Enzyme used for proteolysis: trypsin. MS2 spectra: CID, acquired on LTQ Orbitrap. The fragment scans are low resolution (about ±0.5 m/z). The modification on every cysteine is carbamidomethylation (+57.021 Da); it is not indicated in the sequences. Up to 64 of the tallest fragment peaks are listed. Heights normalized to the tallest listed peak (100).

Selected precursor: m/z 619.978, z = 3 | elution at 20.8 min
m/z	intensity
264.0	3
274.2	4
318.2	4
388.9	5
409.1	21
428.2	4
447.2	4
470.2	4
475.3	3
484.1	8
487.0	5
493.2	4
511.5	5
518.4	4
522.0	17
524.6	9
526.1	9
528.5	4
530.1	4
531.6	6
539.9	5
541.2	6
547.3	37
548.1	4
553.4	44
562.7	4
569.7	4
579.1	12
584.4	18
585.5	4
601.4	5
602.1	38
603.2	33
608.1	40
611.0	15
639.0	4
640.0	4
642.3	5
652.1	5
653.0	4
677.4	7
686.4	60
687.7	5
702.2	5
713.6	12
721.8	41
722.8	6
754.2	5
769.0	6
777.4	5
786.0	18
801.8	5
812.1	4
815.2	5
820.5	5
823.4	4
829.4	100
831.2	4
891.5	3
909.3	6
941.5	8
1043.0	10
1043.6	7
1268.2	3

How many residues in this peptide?
17 residues.

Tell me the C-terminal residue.
Arginine, i.e. R.

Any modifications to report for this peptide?
Yes, modified as follows: oxidation on M13.

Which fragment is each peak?
274.2 y2 +VR, 526.1 y4 +HD, 1043.6 y9, 522.0 y9^2, 579.1 y10^2 +I, 686.4 y12^2 +TN, 721.8 y13^2 +A, 786.0 y14^2 +Q, 524.6 y14^3, 829.4 y15^2 +S, 553.4 y15^3, 702.2 b7, 470.2 b5-17, 584.4 b12-18^2

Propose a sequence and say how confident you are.
SLSQATNIPTTAM(ox)HDVR, 0.99

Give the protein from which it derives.
DNA polymerase III subunit alpha (C8U37_10751, A0A2T5ILI2), residues 179 to 195.

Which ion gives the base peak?
m/z 829.4 is labelled y15^2, which refers to the last 15 residues (SQATNIPTTAMHDVR), charge 2+.